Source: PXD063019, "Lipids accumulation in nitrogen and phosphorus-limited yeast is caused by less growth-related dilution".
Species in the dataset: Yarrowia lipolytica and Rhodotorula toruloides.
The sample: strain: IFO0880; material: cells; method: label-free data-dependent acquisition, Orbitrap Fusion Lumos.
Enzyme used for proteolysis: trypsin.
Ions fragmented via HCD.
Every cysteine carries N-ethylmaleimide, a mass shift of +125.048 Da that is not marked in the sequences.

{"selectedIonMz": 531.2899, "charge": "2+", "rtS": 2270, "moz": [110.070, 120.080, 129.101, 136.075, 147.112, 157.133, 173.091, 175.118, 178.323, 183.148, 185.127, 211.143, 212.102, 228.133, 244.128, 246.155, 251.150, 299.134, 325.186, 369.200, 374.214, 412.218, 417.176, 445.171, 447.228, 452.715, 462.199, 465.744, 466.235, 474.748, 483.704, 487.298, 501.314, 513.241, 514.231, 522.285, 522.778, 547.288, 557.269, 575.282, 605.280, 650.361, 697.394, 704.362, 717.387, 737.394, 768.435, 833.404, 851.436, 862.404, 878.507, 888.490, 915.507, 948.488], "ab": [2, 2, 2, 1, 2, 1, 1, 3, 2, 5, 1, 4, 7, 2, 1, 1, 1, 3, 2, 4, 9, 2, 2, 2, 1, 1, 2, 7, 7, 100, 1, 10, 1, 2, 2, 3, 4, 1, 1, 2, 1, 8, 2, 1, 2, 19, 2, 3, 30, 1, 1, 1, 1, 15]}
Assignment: IPNSYLGAAR
Certainty: 99%
Next best: none
Modified residues: none; Calculated monoisotopic mass: 1060.5665 Da; Matched intensity: 84%; Bond coverage: 8 of 9; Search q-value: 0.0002; Neutral mass: 1060.565 Da
Fragment assignments: 136.075: imm(Y), 175.118: y1, 183.148: a2, 211.143: b2, 212.102: int. PN, 246.155: y2, 299.134: int. PNS, 325.186: b3, 369.200: y7^2+, 374.214: y4, 412.218: b4, 462.199: int. PNSY, 465.744: y9-H2O^2+, 466.235: y9-NH3^2+, 474.748: y9^2+, 487.298: y5, 522.285: p-H2O^2+, 522.778: p-NH3^2+, 547.288: a5, 557.269: b5-H2O, 575.282: b5, 650.361: y6, 737.394: y7, 851.436: y8, 948.488: y9